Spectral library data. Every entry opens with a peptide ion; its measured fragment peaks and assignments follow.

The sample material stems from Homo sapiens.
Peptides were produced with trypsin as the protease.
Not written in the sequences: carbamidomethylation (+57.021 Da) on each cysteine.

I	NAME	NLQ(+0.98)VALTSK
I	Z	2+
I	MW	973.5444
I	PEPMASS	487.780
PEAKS
(940.499, 7),
(870.487, 26),
(860.496, 5) y8,
(789.434, 5),
(747.422, 62) y7,
(746.424, 8),
(729.414, 23) y7-18,
(713.422, 5),
(633.333, 4),
(618.382, 31) y6,
(600.373, 3) y6-18,
(563.292, 5),
(519.313, 25) y5,
(517.280, 7),
(514.289, 4),
(505.247, 8),
(499.296, 4),
(470.260, 4),
(448.274, 12) y4,
(430.264, 4) y4-18,
(413.240, 4) LQ(+0.98)VA internal,
(405.204, 3),
(387.190, 4),
(357.175, 10) b3,
(335.192, 25) y3,
(329.191, 6),
(323.123, 6),
(318.682, 4),
(300.155, 9) Q(+0.98)VA internal,
(298.137, 4),
(268.166, 4),
(260.197, 11),
(258.145, 5),
(254.150, 4),
(251.069, 11),
(243.134, 7) LQ(+0.98) internal,
(234.146, 11) y2,
(229.118, 3) Q(+0.98)V internal,
(228.134, 30) b2,
(215.139, 9) LT internal,
(211.108, 8) b2-17,
(201.123, 15) Q(+0.98)V-28 internal,
(200.139, 100) a2,
(199.180, 3),
(197.128, 5) LT-18 internal,
(185.092, 4),
(183.113, 21),
(179.048, 5),
(175.119, 12),
(173.129, 3),
(171.150, 4),
(171.076, 3),
(158.092, 3),
(157.133, 7),
(155.118, 14),
(147.113, 19) y1,
(144.081, 4),
(143.118, 9),
(141.102, 7),
(136.076, 9),
(130.087, 7) y1-17,
(129.102, 24) y1-18,
(123.081, 9),
(120.081, 25)
Estimated confidence: 0.99

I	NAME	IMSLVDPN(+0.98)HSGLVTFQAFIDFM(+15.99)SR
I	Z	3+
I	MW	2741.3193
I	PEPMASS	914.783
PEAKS
(2083.991, 29) y18,
(1465.750, 11) b14,
(1378.630, 12) y11,
(1364.691, 39) b13,
(1277.608, 16) y10,
(1265.619, 22) b12,
(1252.641, 18),
(1251.668, 36),
(1250.635, 10),
(1249.605, 13) y22(2+),
(1221.623, 10),
(1213.610, 15),
(1203.605, 12),
(1153.571, 14),
(1138.585, 72),
(1130.528, 37) y9,
(1112.540, 10),
(1066.530, 25) y9-64,
(1034.489, 10),
(1025.504, 100),
(1021.502, 10),
(1010.514, 9),
(1002.472, 72) y8,
(985.463, 11),
(938.477, 77) y8-64,
(936.463, 9) y16(2+),
(931.437, 83) y7,
(912.419, 53),
(911.444, 11),
(869.422, 10),
(868.459, 11),
(867.432, 53) y7-64,
(821.384, 15),
(797.388, 16),
(789.389, 10),
(784.369, 45) y6,
(720.369, 30) y6-64,
(706.353, 13),
(690.313, 13),
(671.279, 59) y5,
(607.281, 35) y5-64,
(556.257, 34) y4,
(535.304, 8),
(492.257, 18) y4-64,
(449.163, 8),
(427.237, 10) b4-18,
(377.184, 9) TFQ internal,
(332.163, 25) b3,
(314.153, 26) b3-18,
(276.134, 16) FQ internal,
(262.153, 11) y2,
(245.132, 27) b2,
(221.128, 13),
(219.114, 11) AF internal,
(217.137, 50) a2,
(201.124, 17) SL internal,
(191.118, 12) AF-28 internal,
(175.119, 23) y1,
(169.134, 42),
(159.092, 14),
(143.118, 12),
(136.075, 14),
(129.103, 16),
(120.081, 85) imm. F
Estimated confidence: 0.95

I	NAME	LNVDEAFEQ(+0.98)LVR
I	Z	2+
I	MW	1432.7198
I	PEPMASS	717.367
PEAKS
(1433.747, 51),
(1381.255, 4),
(1331.616, 7),
(1320.649, 13) y11,
(1207.585, 25),
(1206.604, 40) y10,
(1132.656, 5),
(1130.579, 5),
(1107.533, 100) y9,
(1090.548, 4),
(1008.527, 4),
(992.505, 49) y8,
(974.505, 10) y8-18,
(863.463, 56) y7,
(821.488, 6),
(792.421, 44) y6,
(772.364, 4),
(708.374, 4),
(700.342, 4),
(699.389, 3),
(653.330, 4),
(645.360, 14) y5,
(643.344, 4),
(516.312, 11) y4,
(515.305, 3),
(387.274, 6) y3,
(364.173, 3),
(344.147, 4) VDE internal,
(329.148, 3) NVD internal,
(327.204, 6) b3,
(310.176, 3) b3-17,
(286.139, 5),
(282.181, 7),
(274.188, 4) y2,
(237.129, 3),
(228.135, 65) b2,
(228.108, 6),
(226.120, 4),
(215.140, 4),
(215.103, 4) VD internal,
(214.118, 9) NV internal,
(213.087, 4),
(211.108, 16) b2-17,
(201.123, 4),
(200.140, 9) a2,
(199.182, 3),
(187.143, 3),
(187.109, 5) VD-28 internal,
(186.124, 15) NV-28 internal,
(183.150, 4),
(183.113, 15),
(175.119, 20) y1,
(171.113, 5),
(171.076, 4),
(159.092, 7),
(157.133, 4),
(147.113, 5),
(143.118, 8),
(141.102, 4),
(136.076, 17),
(131.117, 4),
(130.087, 5),
(129.102, 17),
(120.081, 26) imm. F
Estimated confidence: 0.99